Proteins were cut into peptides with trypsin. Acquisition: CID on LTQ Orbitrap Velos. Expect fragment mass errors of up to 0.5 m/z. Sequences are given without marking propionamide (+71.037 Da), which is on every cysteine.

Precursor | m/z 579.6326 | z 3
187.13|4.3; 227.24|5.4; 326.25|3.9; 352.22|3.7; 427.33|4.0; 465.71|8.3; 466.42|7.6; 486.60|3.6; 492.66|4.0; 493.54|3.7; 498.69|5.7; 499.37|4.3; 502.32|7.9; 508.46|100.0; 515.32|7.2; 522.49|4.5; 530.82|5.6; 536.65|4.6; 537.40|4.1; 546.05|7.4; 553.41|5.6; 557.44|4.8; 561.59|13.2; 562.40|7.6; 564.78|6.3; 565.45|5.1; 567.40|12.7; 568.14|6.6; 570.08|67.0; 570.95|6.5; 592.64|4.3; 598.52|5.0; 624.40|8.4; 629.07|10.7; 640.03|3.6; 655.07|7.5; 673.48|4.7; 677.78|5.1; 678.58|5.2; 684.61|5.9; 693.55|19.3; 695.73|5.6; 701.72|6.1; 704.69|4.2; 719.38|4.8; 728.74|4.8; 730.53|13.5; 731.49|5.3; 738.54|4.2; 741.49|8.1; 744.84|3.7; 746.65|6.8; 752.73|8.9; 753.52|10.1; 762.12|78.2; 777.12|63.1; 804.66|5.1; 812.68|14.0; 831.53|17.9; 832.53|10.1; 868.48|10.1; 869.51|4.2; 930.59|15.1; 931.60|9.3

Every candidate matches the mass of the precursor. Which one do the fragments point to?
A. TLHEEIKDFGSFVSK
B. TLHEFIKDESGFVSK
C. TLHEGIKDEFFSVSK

It is B, TLHEFIKDESGFVSK.

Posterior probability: 99%
Assignments: {"y5": 537.40, "y6": 624.40, "y7": 753.52, "y8": 868.48, "y11^2": 629.07, "y12^2": 693.55, "y13^2": 762.12, "y13^3": 508.46, "b3": 352.22, "b6": 741.49, "b9^2": 557.44, "b13^2": 752.73, "a2": 187.13}